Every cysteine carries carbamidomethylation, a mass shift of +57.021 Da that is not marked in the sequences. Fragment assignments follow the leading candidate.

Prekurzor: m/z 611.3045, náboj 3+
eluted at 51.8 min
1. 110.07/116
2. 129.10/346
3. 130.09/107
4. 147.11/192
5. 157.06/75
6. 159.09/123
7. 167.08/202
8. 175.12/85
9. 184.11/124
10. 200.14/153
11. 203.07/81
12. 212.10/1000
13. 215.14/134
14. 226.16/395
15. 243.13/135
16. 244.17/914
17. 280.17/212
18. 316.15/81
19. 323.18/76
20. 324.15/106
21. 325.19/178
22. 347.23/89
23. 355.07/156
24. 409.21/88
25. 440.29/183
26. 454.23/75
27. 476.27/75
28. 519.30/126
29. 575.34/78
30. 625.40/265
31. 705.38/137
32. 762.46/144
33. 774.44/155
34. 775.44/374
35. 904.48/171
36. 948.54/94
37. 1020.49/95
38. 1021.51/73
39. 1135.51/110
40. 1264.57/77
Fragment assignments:
147.11 y(1) +K
244.17 y(2) +P
440.29 y(4) +PV
625.40 y(6) +GK
762.46 y(7) +H
948.54 y(8) +W
212.10 b(2) +PN
325.19 b(3) +I
454.23 b(4) +E
129.10 y(1)-H2O
130.09 y(1)-NH3
226.16 y(2)-H2O
184.11 a(2)
215.14 int IE-CO
243.13 int IE
323.18 int HGK
324.15 int WH
110.07 imm. H
159.09 imm. W
Putative peptide: PNIEDAEN[Deamidated]WHGKPVPK (98%)
Modifications: deamidation on N8; Formula: C82H122N22O26; Precursor mass error: +0.9 ppm; Share of listed intensity explained: 64%; Backbone bonds with an ion: 9 of 15; Measured neutral mass: 1830.892 Da; Order taken from the database: P1-N2, D5-N8, G11-K12, P13-V14

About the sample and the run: The sample comes from Homo sapiens. The method of fragmentation was HCD.